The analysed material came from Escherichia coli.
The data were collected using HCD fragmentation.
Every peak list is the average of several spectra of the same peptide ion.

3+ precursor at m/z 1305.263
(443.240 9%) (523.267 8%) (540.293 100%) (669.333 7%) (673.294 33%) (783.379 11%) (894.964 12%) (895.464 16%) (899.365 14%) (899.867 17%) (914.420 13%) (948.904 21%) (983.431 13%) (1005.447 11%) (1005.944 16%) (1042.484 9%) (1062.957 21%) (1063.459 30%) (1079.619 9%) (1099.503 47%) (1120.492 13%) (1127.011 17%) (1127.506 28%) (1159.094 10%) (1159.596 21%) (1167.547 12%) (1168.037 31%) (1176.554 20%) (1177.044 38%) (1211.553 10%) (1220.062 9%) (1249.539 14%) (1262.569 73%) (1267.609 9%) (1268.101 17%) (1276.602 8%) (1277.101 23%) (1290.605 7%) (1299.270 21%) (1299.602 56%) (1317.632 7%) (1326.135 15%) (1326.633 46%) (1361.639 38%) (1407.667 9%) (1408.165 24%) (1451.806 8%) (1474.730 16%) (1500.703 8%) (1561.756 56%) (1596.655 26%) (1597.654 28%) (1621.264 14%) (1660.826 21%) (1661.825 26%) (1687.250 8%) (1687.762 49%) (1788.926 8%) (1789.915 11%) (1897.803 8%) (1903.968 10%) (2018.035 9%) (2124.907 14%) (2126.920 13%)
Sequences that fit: {"TREGNDFYHEMTDSN[Deamidated]VIDKVSLVYGQMNEPPGNR": "99%"}
Formula: C166H253N47O59S2 | Calculated mass: 3912.7683 Da | Intensity explained: 84% | Bond coverage: 23 of 33 | Organism: Escherichia coli | Order not shown by the fragments: T1-E3, G4-D6, F7-Y8, T12-D13, S14-N15, P31-R34
Ion assignments:
- 443.240: y4
- 540.293: y5
- 669.333: y6
- 783.379: y7
- 914.420: y8
- 1042.484: y9
- 1099.503: y10
- 1262.569: y11
- 1361.639: y12
- 1474.730: y13
- 1561.756: y14
- 1660.826: y15
- 1788.926: y16
- 894.964: y16++
- 1903.968: y17
- 1159.596: y21++
- 1267.609: y23++
- 1621.264: y28++
- 1176.554: y31+++
- 673.294: b6
- 983.431: b8
- 1120.492: b9
- 1249.539: b10
- 1596.655: b13
- 899.867: b15++
- 1897.803: b16
- 1005.944: b17++
- 1063.459: b18++
- 1127.506: b19++
- 1177.044: b20++
- 1277.101: b22++
- 1326.633: b23++
- 1408.165: b24++
- 1500.703: b26++
- 1687.762: b29++
- 523.267: y5-NH3
- 1168.037: b20-H2O++
- 1211.553: b21-H2O++
- 1268.101: b22-H2O++
- 1317.632: b23-H2O++
- 1299.270: precursor-H2O+++
- 1299.602: precursor-NH3+++
- 895.464: y16++ 13C
- 1597.654: b13 13C
- 1661.825: y15 13C
- 1789.915: y16 13C